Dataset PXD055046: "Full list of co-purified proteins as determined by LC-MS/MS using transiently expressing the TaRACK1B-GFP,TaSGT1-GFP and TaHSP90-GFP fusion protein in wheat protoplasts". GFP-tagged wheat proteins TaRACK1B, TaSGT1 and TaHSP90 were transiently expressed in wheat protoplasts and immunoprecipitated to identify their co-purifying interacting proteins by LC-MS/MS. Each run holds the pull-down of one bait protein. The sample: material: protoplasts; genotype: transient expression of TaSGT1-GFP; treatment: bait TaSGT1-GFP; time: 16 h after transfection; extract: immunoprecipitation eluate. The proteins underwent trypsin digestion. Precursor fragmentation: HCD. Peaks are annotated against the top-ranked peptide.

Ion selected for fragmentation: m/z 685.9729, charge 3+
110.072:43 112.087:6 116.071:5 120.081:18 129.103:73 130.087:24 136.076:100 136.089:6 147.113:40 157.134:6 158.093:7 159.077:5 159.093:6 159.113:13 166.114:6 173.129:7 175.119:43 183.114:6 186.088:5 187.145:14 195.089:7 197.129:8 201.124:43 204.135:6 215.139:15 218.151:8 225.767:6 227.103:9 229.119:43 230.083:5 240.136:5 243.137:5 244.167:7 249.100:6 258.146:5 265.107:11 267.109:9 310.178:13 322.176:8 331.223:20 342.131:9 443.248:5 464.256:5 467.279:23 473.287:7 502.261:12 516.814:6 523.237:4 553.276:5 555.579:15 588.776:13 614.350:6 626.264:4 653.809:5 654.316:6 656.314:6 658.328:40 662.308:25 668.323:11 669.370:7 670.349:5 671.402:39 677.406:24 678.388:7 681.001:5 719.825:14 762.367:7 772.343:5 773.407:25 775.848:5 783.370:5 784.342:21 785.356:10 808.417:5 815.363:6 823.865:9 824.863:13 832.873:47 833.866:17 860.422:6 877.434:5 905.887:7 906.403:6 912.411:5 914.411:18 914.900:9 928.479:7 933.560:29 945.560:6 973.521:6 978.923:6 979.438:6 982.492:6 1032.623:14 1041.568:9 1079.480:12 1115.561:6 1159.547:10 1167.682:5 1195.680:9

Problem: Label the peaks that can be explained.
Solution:
ion	m/z
y1	175.12
y2	331.22
y2 2+	166.11
y9 2+	588.78
y10 2+	662.31
y11 2+	719.83
y12 2+	784.34
y13 2+	832.87
y13 3+	555.58
y14 2+	914.41
y15 2+	978.92
b2	229.12
y1-NH3	158.09
y13-H2O 2+	823.87
y14-NH3 2+	905.89
a2	201.12
PED internal	342.13
Imm-H	110.07
Imm-R-NH3	112.09
Imm-F	120.08
Imm-Y	136.08

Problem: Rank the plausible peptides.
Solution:
1) VEYPEDFHTFSEEDRR: firm, 99%